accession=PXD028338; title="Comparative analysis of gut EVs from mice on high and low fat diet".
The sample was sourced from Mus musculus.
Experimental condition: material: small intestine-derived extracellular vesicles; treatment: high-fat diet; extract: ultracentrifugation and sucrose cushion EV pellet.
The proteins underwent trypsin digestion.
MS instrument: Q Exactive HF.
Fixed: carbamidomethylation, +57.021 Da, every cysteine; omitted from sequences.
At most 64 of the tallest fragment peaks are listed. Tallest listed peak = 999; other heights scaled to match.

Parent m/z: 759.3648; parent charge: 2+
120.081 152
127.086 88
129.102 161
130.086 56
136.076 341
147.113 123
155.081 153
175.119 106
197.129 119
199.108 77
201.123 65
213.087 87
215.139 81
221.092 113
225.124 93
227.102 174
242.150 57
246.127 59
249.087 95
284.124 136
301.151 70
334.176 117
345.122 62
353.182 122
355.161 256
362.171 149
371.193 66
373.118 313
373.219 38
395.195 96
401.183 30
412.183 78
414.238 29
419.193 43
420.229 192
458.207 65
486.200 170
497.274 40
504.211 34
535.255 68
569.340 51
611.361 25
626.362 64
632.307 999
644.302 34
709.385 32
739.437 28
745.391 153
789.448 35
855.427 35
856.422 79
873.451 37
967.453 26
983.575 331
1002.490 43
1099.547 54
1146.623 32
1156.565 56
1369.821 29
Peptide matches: {"(fo)-GYLGPEQLPDCLK": 0.85, "another sequence or form": 0.15}
PTMs: formylation on the N-terminus
Calculated mass: 1516.7232 Da
Precursor mass error: -5.4 ppm
Cleavages seen: 10 of 12
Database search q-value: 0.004
Source protein: Malate dehydrogenase, mitochondrial (Mdh2, P08249)
Protein positions: 79-91
Species: Mus musculus
Assigned peaks:
120.081 152 ?
127.086 88 int(GP-CO)
129.102 161 y1-H2O
130.086 56 y1-NH3
136.076 341 imm. Y
147.113 123 y1
155.081 153 int(GP)
175.119 106 ?
197.129 119 ?
199.108 77 int(PE-CO)
201.123 65 ?
213.087 87 int(PD)
215.139 81 ?
221.092 113 a2
225.124 93 ?
227.102 174 int(PE)
242.150 57 int(QL)
246.127 59 ?
249.087 95 b2
284.124 136 int(GPE)
301.151 70 ?
334.176 117 a3
345.122 62 ?
353.182 122 int(EQL-H2O)
355.161 256 int(PEQ)
362.171 149 b3
371.193 66 int(EQL)
373.118 313 int(PDC)
373.219 38 ?
395.195 96 ?
401.183 30 b4-H2O
412.183 78 int(GPEQ)
414.238 29 ?
419.193 43 b4
420.229 192 y3
458.207 65 ?
486.200 170 int(LPDC)
497.274 40 ?
504.211 34 ?
535.255 68 y4
569.340 51 ?
611.361 25 ?
626.362 64 ?
632.307 999 y5
644.302 34 ?
709.385 32 ?
739.437 28 ?
745.391 153 y6
789.448 35 ?
855.427 35 ?
856.422 79 y7-NH3
873.451 37 y7
967.453 26 ?
983.575 331 ?
1002.490 43 y8
1099.547 54 y9
1146.623 32 ?
1156.565 56 y10
1369.821 29 ?